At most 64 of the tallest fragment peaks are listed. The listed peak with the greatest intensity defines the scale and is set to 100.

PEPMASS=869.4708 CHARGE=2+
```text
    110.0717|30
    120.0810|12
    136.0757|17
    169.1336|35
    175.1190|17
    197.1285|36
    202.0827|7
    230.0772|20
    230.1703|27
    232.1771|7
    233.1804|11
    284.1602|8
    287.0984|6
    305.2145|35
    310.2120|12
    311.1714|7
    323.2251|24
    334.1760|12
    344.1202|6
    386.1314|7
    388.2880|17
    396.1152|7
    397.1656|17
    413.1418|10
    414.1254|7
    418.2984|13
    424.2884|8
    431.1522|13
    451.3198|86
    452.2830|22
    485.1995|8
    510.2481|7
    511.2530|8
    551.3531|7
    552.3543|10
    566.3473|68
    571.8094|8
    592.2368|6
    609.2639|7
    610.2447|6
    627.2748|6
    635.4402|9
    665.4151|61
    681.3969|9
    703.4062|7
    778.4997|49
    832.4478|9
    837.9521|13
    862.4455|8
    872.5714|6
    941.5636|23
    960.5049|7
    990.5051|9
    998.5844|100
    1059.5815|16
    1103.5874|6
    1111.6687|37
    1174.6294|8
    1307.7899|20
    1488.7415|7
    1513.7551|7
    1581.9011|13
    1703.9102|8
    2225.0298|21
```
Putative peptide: NDGGSPVIGYLVDK(+304.21)
Reliability: secure
Alternatives: nothing close
Formula: C71[13C]7H125N17[15N]2O25; Monoisotopic mass: 1736.9270 Da; Precursor mass error: +0.1 ppm; Explained intensity: 61%; Bonds covered: 11 of 13; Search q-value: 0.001; Protein: Titin (TTN, A0A9F5I8Y1)
Ions assigned:
136.0757,imm Y
169.1336,PV-CO internal
197.1285,PV internal
202.0827,a2
230.0772,b2
284.1602,SPV internal
287.0984,b3
305.2145,intact tag
310.2120,PVI internal
334.1760,IGY internal
344.1202,b4
413.1418,b5-H2O
414.1254,b5-NH3
431.1522,b5
451.3198,y1
566.3473,y2
609.2639,b7-H2O
610.2447,b7-NH3
627.2748,b7
665.4151,y3
778.4997,y4
941.5636,y5
998.5844,y6
1111.6687,y7
1307.7899,y9

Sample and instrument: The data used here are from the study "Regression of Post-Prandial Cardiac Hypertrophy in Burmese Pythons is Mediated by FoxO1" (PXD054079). Source species: Python bivittatus. Sample conditions: material: heart ventricle tissue; mixed: pooled feeding timepoints (TMT multiplex). Enzyme: trypsin. The data come from Q Exactive HF-X. The software merged each recognised isotope cluster into one peak at charge 1.